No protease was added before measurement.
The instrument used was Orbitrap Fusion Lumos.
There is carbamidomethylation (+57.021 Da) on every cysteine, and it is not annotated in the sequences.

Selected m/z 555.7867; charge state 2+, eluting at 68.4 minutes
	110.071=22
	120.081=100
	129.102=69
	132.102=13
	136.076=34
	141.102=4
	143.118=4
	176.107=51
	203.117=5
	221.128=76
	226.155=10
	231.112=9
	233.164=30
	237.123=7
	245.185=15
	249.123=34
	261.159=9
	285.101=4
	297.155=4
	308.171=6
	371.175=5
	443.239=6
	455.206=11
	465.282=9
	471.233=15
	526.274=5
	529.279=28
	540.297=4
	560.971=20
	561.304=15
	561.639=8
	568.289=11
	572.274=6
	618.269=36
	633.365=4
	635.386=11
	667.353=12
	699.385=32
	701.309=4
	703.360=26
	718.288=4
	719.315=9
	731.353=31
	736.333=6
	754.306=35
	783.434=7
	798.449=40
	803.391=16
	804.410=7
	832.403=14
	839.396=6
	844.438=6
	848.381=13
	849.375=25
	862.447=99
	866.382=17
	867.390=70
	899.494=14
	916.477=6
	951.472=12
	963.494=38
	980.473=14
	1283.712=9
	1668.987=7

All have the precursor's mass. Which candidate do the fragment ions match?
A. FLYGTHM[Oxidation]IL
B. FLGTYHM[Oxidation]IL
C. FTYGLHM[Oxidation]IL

Choice C (FTYGLHM[Oxidation]IL). The number of matched b and y ions is 6 for A, 6 for B and 8 for C.

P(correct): 0.99
Peaks accounted for: immonium F (120.081) | y7 (862.447) | a2 (221.128) | y7-CH4SO (798.449) | y8 (963.494) | b2 (249.123) | immonium Y (136.076) | y6 (699.385) | y4 (529.279) | immonium H (110.071) | b7 (866.382) | int. YGLH (471.233) | y2 (245.185) | y8-CH4SO (899.494) | y1 (132.102) | b7-H2O (848.381) | int. GLHM[Oxidation] (455.206) | y6-CH4SO (635.386) | y4-CH4SO (465.282) | b2-H2O (231.112) | int. GLH (308.171) | int. HM[Oxidation] (285.101)